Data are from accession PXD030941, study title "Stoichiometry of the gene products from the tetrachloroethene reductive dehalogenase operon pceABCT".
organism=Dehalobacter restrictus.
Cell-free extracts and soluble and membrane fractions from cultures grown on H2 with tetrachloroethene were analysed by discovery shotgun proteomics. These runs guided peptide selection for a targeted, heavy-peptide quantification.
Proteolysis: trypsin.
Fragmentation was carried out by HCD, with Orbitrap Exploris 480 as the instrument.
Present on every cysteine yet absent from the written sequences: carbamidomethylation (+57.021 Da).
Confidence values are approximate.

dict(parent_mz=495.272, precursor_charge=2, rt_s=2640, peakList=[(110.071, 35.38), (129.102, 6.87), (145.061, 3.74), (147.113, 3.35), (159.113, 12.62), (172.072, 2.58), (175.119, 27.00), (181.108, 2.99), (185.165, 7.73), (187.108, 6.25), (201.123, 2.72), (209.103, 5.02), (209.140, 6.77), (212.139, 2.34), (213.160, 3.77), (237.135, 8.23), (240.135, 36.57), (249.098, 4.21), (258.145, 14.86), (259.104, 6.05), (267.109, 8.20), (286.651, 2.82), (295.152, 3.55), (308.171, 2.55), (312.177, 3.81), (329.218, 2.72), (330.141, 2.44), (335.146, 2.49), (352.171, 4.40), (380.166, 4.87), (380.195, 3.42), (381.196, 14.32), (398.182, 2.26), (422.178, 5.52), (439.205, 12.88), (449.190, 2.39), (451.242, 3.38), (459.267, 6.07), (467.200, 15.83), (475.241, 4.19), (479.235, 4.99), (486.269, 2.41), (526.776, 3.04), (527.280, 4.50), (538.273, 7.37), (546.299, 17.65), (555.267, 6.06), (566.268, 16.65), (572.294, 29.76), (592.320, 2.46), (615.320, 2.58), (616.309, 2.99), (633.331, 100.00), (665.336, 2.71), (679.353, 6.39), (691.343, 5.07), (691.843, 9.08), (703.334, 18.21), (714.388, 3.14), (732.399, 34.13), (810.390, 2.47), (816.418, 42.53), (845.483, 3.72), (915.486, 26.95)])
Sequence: GSLVSSGNIR (prob. 0.99)
Modified residues: none | Theoretical neutral mass: 988.5302 Da | Intensity explained: 46% | Bonds covered: 6 of 9 | Taxon: Dehalobacter restrictus | Measured neutral mass: 988.529 Da | Order not fixed by the main ion series: G1-S2, G7-I9
Fragment annotation: 145.061 b2, 172.072 GN internal, 175.119 y1, 185.165 LV-CO internal, 201.123 SL internal, 213.160 LV internal, 240.135 b3-H2O, 258.145 b3, 259.104 SGN internal, 459.267 y4, 486.269 precursor-H2O++, 546.299 y5, 615.320 y6-H2O, 616.309 y6-NH3, 633.331 y6, 714.388 y7-H2O, 732.399 y7, 845.483 y8, 915.486 y9-NH3
Probably co-isolated: VSGNAHVIMPYHR/3 at m/z 494.25, with 187.108 b2, 312.177 y2, 475.241 y3, 566.268 b6, 572.294 y4, 665.336 b7, 703.334 y5, 816.418 y6